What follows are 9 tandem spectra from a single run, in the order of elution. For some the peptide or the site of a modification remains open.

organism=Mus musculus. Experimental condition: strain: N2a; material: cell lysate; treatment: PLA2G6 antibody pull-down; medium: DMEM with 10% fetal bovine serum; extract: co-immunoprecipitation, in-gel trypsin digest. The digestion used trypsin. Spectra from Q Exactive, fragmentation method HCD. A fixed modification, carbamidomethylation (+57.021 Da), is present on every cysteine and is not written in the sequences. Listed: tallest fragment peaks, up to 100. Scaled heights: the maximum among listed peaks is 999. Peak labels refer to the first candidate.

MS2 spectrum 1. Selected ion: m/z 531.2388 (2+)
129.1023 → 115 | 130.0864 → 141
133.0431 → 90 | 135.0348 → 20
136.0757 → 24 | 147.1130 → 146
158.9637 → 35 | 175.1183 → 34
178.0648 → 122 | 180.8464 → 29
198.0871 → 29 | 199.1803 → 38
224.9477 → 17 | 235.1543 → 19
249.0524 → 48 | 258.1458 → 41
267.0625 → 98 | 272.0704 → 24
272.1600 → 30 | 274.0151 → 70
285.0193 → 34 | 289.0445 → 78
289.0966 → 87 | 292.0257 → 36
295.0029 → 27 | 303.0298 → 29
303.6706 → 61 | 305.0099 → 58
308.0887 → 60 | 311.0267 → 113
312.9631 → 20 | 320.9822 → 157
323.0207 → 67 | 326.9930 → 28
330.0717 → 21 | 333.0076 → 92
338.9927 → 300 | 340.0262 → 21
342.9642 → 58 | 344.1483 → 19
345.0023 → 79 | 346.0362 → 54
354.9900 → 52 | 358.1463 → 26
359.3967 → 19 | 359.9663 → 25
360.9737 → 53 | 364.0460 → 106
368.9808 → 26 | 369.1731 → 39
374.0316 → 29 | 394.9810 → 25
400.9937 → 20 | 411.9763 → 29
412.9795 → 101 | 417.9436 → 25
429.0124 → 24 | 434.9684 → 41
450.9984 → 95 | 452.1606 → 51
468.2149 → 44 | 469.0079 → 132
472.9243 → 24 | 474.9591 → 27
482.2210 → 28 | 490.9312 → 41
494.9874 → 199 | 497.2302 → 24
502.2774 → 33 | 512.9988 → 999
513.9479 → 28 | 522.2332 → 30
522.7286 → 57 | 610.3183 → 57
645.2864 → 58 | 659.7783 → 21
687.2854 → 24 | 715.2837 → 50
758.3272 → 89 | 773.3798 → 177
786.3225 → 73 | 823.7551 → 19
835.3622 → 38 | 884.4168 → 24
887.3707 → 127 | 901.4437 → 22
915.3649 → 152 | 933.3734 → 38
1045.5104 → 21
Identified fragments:
y1 +K: 147.1130
y3 +AE[Cation:Na]: 369.1731
y4 +Q: 497.2302
y5 +L: 610.3183
y6 +Y: 773.3798
y7 +Q: 901.4437
b2 +CQ: 289.0966
b3 +Y: 452.1606
b7: 915.3649
y1-H2O: 129.1023
y1-NH3: 130.0864
y7-NH3: 884.4168
b2-NH3: 272.0704
a1: 133.0431
a7: 887.3707
precursor-H2O(2+): 522.2332
precursor-NH3(2+): 522.7286
imm(Y): 136.0757
Putative IDs:
#1 CQYLQAEK with a sodium ion in place of a proton (+21.982 Da); the site is not settled	90%
Protein: Myosin-9 (Myh9, Q8VDD5); Observed mass: 1060.463 Da

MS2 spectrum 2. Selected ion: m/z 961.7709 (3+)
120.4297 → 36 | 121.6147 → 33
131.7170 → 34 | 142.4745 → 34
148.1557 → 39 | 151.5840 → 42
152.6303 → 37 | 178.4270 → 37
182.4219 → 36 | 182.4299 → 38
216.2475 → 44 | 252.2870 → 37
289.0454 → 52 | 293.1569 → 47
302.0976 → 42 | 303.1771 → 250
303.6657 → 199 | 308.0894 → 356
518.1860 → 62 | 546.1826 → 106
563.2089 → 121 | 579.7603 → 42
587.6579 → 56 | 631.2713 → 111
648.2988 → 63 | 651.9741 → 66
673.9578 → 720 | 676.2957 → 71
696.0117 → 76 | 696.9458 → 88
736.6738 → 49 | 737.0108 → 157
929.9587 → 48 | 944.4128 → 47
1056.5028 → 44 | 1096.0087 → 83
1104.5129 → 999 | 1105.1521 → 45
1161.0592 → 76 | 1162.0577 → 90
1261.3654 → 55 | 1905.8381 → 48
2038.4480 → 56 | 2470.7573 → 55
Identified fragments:
y2 +QR: 303.1771
y20(2+): 1161.0592
b3 +N[Deamidated]GE: 302.0976
b5 +NF: 563.2089
b6 +I: 676.2957
b20(2+): 1104.5129
b5-NH3: 546.1826
b20-NH3(2+): 1096.0087
a6: 648.2988
Putative IDs:
#1 N[Deamidated]GENFIPPENETQGSLRPPEEEDQR	55%
Observed mass: 2882.291 Da

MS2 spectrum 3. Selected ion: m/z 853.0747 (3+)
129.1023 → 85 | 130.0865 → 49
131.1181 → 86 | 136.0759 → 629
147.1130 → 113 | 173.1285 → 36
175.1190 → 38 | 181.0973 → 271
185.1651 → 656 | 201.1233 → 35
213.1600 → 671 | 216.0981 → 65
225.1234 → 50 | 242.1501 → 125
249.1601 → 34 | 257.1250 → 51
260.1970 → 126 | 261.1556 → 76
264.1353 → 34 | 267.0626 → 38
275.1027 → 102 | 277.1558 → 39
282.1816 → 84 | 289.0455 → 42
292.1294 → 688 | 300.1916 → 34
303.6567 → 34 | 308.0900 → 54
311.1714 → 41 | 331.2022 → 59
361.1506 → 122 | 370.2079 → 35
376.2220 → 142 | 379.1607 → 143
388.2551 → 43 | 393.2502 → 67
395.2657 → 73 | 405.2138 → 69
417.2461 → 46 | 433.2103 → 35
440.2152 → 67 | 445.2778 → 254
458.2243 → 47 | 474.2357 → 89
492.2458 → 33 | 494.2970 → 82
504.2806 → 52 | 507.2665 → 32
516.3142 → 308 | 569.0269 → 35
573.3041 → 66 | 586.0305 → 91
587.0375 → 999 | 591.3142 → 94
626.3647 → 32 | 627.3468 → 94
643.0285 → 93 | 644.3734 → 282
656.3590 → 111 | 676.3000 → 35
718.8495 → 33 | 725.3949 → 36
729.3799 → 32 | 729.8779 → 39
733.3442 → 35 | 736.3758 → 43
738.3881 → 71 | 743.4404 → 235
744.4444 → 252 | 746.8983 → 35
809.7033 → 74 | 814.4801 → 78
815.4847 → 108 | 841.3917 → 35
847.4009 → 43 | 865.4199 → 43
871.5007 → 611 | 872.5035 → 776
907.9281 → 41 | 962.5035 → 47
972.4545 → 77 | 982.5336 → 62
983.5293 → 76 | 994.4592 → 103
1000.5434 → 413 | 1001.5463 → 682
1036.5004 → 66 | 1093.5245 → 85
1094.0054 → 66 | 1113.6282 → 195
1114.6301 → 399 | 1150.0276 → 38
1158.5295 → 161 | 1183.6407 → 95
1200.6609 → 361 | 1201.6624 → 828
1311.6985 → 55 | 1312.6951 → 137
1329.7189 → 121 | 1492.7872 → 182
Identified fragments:
y1 +R: 175.1190
y4 +GFQ: 507.2665
y6 +TQ: 736.3758
y7 +E: 865.4199
y7(2+): 433.2103
y8 +E: 994.4592
y9 +V: 1093.5245
y16(2+): 972.4545
y17(2+) +K: 1036.5004
y18(2+) +D: 1094.0054
y19(2+) +E: 1158.5295
b2 +LQ: 242.1501
b11(2+): 676.3000
y19-NH3(2+): 1150.0276
b2-NH3: 225.1234
precursor-NH3(3+): 847.4009
Putative IDs:
#1 LQEDKEQMAQQLVEETQGFQR + a sodium ion in place of a proton (+21.982 Da) (site open)	40%
Observed mass: 2556.202 Da

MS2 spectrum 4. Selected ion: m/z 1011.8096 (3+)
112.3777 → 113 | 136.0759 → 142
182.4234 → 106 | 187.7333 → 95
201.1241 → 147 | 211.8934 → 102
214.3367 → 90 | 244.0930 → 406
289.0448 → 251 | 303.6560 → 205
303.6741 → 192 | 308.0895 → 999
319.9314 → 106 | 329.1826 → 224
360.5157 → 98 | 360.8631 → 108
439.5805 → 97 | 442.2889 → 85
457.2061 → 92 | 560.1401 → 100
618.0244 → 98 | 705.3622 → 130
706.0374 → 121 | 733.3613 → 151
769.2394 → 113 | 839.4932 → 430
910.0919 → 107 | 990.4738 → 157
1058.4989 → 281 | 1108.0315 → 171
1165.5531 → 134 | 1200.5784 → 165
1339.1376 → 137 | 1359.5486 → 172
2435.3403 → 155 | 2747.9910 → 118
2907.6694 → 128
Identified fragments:
y6: 705.3622
y19(2+): 1058.4989
y20(2+) +V: 1108.0315
y22(2+) +AN: 1200.5784
y24(2+) +NY: 1339.1376
b3 +GAD: 244.0930
imm(Y): 136.0759
Putative IDs:
#1 GADINYANVDGLTALHQ[Deamidated]ACIDDNVDMVK	40%
#2 GADINYANVDGLTALHQACIDDN[Deamidated]VDMVK	10%
Observed mass: 3032.407 Da

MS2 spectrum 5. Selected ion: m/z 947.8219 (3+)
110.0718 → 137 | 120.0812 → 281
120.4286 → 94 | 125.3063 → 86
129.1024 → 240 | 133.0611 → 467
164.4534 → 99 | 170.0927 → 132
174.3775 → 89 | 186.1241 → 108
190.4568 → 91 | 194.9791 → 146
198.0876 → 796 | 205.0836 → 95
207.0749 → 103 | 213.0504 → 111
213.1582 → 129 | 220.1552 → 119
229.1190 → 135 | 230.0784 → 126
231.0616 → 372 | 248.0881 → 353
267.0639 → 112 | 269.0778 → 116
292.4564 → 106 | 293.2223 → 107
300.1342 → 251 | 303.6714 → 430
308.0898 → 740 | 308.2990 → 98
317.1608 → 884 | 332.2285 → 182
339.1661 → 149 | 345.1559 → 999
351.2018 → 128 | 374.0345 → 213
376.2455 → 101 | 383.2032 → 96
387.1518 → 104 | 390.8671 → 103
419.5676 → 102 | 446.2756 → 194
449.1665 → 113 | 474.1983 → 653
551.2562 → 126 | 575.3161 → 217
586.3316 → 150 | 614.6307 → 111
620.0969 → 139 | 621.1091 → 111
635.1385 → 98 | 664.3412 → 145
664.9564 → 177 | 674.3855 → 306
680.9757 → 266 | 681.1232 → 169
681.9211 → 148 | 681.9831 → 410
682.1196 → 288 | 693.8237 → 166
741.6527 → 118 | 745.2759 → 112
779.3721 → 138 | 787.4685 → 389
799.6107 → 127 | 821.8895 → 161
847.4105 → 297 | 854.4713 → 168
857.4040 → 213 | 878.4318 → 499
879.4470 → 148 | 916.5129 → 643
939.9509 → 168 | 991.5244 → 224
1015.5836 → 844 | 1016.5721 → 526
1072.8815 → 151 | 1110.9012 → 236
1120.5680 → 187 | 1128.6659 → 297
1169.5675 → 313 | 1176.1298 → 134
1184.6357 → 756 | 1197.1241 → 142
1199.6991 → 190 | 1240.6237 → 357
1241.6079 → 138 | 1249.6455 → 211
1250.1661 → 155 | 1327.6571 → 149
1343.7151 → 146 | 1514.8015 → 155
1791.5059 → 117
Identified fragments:
y3 +GKK: 332.2285
y4 +N: 446.2756
y5 +E: 575.3161
y6 +V: 674.3855
y7 +L: 787.4685
y8 +E: 916.5129
y9 +V: 1015.5836
y10 +I: 1128.6659
y11 +A: 1199.6991
y14 +GEE: 1514.8015
y22(2+): 1184.6357
b2 +[Delta:H(2)C(2)]-NG: 198.0876
b3 +F: 345.1559
b4 +E: 474.1983
b12: 1327.6571
b15(2+) +GEE: 821.8895
b16(2+) +A: 857.4040
y1-H2O: 129.1024
y18-H2O(2+): 991.5244
y22-NH3(2+): 1176.1298
a2: 170.0927
a3: 317.1608
int(GK): 186.1241
int(IV): 213.1582
int(EV): 229.1190
int(GEEA): 387.1518
imm(F): 120.0812
Putative IDs:
#1 [Delta:H(2)C(2)]-NGFEPASLKEEVGEEAIVELVENGKK	85%
Cleavages seen: 13 of 25; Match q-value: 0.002; Protein: Myosin-9 (Myh9, Q8VDD5); Observed mass: 2840.444 Da

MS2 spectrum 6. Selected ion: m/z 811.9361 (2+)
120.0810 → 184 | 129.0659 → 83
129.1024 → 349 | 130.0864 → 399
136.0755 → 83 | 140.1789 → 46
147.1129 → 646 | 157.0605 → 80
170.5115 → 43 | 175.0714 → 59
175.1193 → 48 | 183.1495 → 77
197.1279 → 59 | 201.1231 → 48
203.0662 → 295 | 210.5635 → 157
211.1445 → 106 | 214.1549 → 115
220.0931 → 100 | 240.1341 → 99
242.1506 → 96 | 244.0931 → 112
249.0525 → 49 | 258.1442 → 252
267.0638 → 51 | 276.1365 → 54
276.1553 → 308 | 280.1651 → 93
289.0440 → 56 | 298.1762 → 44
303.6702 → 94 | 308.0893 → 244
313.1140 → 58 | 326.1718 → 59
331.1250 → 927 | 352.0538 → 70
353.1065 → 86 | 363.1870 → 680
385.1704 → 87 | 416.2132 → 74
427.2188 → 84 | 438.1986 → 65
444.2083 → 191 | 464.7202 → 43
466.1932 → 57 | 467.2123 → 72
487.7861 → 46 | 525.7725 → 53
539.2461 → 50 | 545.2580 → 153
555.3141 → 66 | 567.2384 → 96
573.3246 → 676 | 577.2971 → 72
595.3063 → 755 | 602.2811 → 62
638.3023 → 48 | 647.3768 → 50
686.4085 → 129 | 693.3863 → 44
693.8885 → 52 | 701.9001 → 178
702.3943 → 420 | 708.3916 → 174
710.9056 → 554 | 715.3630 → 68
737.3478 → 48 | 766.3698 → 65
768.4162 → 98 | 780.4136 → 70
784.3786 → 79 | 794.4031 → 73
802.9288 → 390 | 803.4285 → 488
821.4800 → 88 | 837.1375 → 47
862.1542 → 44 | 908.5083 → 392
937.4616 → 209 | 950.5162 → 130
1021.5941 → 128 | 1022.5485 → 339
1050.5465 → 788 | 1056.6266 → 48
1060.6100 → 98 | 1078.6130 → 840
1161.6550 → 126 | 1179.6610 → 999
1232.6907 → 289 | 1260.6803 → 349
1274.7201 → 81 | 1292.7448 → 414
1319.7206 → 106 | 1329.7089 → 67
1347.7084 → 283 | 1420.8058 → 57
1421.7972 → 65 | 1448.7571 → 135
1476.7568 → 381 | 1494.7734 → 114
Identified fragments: no assignments
Putative IDs: no confident match
Observed mass: 1621.858 Da

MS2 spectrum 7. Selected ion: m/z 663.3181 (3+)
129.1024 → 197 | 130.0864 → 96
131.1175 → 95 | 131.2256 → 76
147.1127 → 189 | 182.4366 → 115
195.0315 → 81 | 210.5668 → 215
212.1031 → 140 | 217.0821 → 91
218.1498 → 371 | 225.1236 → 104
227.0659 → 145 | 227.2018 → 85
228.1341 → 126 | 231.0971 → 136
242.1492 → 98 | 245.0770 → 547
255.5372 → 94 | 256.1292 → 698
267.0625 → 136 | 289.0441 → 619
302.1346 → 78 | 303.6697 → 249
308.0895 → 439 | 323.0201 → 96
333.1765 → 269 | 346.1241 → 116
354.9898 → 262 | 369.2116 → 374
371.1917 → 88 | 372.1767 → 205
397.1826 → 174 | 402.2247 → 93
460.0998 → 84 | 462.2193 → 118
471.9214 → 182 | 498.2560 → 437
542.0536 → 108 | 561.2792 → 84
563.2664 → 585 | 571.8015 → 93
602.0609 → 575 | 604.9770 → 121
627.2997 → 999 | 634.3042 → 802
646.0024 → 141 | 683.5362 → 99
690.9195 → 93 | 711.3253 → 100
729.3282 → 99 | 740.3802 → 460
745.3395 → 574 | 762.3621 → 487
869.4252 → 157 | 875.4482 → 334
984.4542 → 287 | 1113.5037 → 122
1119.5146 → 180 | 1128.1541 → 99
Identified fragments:
y1 +K: 147.1127
y2 +A: 218.1498
y3 +D: 333.1765
y4 +E: 462.2193
y5 +T: 563.2664
y6 +A: 634.3042
y7 +Q: 762.3621
y8 +L: 875.4482
y10 +DE: 1119.5146
b2 +[Delta:H(2)C(2)]-TQ: 256.1292
b3 +L: 369.2116
b4 +E: 498.2560
b5 +E: 627.2997
b6 +L: 740.3802
b7 +E: 869.4252
b8 +D: 984.4542
b9 +E: 1113.5037
y1-H2O: 129.1024
y1-NH3: 130.0864
y7-NH3: 745.3395
a2: 228.1341
int(ED-CO): 217.0821
int(ED-H2O): 227.0659
int(TE): 231.0971
int(QL): 242.1492
int(ED): 245.0770
int(ATE): 302.1346
int(TED): 346.1241
int(QLE): 371.1917
int(LEE): 372.1767
Putative IDs:
#1 [Delta:H(2)C(2)]-TQLEELEDELQATEDAK	85%
Cleavages seen: 15 of 16; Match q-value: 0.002; Observed mass: 1986.932 Da

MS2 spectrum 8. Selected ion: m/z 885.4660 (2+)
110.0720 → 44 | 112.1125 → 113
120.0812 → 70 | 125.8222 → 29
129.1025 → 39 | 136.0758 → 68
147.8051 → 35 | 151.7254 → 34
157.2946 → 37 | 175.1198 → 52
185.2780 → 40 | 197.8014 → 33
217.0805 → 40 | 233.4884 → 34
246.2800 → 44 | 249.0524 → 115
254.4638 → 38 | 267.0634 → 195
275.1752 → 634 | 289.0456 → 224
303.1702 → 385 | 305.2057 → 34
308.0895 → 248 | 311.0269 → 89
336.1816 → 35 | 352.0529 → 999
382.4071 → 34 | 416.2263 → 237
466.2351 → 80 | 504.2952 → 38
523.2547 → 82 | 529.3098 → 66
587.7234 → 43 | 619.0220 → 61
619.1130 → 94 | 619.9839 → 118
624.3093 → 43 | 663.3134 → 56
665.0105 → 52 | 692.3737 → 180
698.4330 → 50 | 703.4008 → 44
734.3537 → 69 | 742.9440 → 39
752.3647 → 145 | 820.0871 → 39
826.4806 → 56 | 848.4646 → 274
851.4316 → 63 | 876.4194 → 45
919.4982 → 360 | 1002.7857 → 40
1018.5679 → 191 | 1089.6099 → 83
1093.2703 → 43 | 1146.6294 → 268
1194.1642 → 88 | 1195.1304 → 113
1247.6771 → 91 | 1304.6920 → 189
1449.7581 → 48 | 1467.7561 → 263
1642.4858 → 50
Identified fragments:
y1 +R: 175.1198
y4 +PGS: 416.2263
y5 +L: 529.3098
y6 +Y: 692.3737
y8 +GV: 848.4646
y9 +A: 919.4982
y10 +V: 1018.5679
y11 +A: 1089.6099
y12 +G: 1146.6294
y13 +T: 1247.6771
y14 +G: 1304.6920
y15 +Y: 1467.7561
b2 +[Delta:H(2)C(2)]-YL: 303.1702
b3 +Y: 466.2351
b4 +G: 523.2547
b5 +T: 624.3093
b7 +GA: 752.3647
b8 +V: 851.4316
y15-H2O: 1449.7581
b6-H2O: 663.3134
b7-H2O: 734.3537
a2: 275.1752
imm(Y): 136.0758
Putative IDs:
#1 [Delta:H(2)C(2)]-YLYGTGAVAGVYLPGSR	85%
Cleavages seen: 12 of 16; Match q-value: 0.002; Protein: Plectin (Plec, Q9QXS1); Observed mass: 1768.917 Da

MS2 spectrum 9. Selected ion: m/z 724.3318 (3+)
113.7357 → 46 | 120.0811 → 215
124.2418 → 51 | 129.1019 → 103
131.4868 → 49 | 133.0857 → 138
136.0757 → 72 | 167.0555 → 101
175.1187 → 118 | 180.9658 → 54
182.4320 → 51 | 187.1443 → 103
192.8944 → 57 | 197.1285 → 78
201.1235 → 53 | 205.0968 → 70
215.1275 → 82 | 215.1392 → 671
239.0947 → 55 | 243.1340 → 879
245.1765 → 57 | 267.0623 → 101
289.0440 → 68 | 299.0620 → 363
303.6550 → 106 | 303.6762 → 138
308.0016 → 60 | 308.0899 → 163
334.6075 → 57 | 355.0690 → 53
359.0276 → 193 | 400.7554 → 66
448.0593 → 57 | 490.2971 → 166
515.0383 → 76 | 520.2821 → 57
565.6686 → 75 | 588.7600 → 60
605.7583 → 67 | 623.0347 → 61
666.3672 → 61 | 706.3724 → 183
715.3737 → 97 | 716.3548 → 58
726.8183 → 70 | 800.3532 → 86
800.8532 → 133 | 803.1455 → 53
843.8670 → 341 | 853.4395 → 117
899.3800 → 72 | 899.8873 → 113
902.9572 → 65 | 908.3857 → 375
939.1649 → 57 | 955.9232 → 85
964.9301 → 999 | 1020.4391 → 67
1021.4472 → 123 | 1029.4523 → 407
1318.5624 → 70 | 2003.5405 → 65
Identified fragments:
y1 +R: 175.1187
y4 +TLT: 490.2971
y6 +SE: 706.3724
y7 +F: 853.4395
y10(2+) +GE[Cation:Na]D: 588.7600
y12(2+) +FE: 726.8183
y13(2+) +F: 800.3532
y14(2+) +S: 843.8670
y15(2+) +E: 908.3857
y16(2+) +I: 964.9301
y17(2+) +E: 1029.4523
b2 +IE: 243.1340
y15-H2O(2+): 899.3800
y16-H2O(2+): 955.9232
y17-H2O(2+): 1020.4391
a2: 215.1392
imm(F): 120.0811
y13(2+)+i: 800.8532
y15-H2O(2+)+i: 899.8873
Putative IDs:
#1 IEIESFFEGEDFSETLTR, carrying a sodium ion in place of a proton (+21.982 Da) at an undetermined site	90%
Protein: Endoplasmic reticulum chaperone BiP (Hspa5, P20029); Observed mass: 2169.974 Da